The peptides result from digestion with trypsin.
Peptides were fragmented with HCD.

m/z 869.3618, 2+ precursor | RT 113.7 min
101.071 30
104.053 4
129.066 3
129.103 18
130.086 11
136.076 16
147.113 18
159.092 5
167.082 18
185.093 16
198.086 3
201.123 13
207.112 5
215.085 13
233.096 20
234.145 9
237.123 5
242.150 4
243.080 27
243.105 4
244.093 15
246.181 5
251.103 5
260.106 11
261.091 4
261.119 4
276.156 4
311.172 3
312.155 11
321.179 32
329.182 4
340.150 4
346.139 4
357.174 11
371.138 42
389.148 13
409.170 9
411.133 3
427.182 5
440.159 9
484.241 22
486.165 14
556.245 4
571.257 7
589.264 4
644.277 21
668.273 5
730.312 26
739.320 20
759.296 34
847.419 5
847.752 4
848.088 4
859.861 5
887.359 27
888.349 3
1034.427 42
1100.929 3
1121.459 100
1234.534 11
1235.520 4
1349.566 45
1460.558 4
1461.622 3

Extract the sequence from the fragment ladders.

Precursor record: m/z 869.3618 | charge 2+ | neutral mass 1736.709 Da.

y series (read from the C-terminus; start 19.018, water plus a proton):
y1 147.113: +128.095 = K
y2 234.145: +87.032 = S
y3 321.179: +87.034 = S
y4 484.241: +163.062 = Y
y5 644.277: +160.036 = C(+57.02)
y6 759.296: +115.019 = D
y7 887.359: +128.063 = Q
y8 1034.427: +147.068 = F
y9 1121.459: +87.032 = S
y10 1234.534: +113.075 = L/I
y11 1349.566: +115.032 = a mass that would fit D
Subtracting the last y ion from MH+: 388.15 = a gap of unknown composition

From the N-terminus, the b series, with one proton (1.007) as its origin:
b2 261.091: +260.084 = a gap consistent with E + M
b3 389.148: +128.057 = Q

Combined: [gap 260.084]Q[gap 115.032]LSFQDC[Carbamidomethyl]YSSK. These steps give only the mass of each gap. L stands for leucine or isoleucine, which have the same mass.

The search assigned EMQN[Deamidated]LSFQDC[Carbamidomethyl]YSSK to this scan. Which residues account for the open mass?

- EM: calculated 260.083, observed 260.084
- N[Deamidated]: calculated 115.027, observed 115.032
Peptide mass: 1736.702 Da (calculated).

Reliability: 0.99
Ion assignments:
- 101.071: imm. Q
- 104.053: imm. M
- 129.103: y(1)-H2O
- 130.086: y(1)-NH3
- 136.076: imm. Y
- 147.113: y(1)
- 201.123: internal LS
- 233.096: a(2)
- 234.145: y(2)
- 243.080: b(2)-H2O
- 244.093: internal QN[Deamidated]
- 251.103: internal YS
- 260.106: internal MQ
- 261.091: b(2)
- 321.179: y(3)
- 357.174: internal QN[Deamidated]L
- 371.138: b(3)-H2O
- 389.148: b(3)
- 411.133: internal C[Carbamidomethyl]YS
- 484.241: y(4)
- 486.165: b(4)-H2O
- 644.277: y(5)
- 730.312: y(12)-H2O 2+
- 739.320: y(12) 2+
- 759.296: y(6)
- 887.359: y(7)
- 1034.427: y(8)
- 1121.459: y(9)
- 1234.534: y(10)
- 1349.566: y(11)